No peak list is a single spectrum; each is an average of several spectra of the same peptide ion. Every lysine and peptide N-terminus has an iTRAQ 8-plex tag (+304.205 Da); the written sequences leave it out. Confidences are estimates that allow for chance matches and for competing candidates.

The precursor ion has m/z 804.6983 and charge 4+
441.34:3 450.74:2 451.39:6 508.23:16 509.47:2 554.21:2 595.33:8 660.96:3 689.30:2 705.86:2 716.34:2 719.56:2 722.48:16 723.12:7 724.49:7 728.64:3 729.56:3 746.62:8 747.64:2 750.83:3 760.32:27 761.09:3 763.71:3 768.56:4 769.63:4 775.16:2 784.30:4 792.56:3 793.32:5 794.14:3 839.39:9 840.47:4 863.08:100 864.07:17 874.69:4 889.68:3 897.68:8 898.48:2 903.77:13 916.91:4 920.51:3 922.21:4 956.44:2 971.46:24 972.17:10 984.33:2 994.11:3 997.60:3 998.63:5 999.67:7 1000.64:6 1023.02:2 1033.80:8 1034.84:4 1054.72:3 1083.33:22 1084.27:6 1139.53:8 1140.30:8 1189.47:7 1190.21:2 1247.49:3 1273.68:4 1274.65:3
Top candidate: KEPGANDQYLPPFVIVDESGK
How sure: 99%
Chemical formula: C125[13C]21H231N34[15N]3O43
Calculated monoisotopic mass: 3214.7642 Da
Matched intensity: 40%
Peak labels:
* 451.39 = y1
* 508.23 = y2
* 595.33 = y3
* 724.49 = y4
* 746.62 = y11^2
* 839.39 = y5
* 840.47 = y5 13C
* 863.08 = b10^2
* 920.51 = y6-H2O
* 1083.33 = b14^2
* 1139.53 = b15^2

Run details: The sample comes from Arabidopsis thaliana. The data were collected using CID fragmentation. Fragment masses are of low resolution, good to about 0.5 m/z.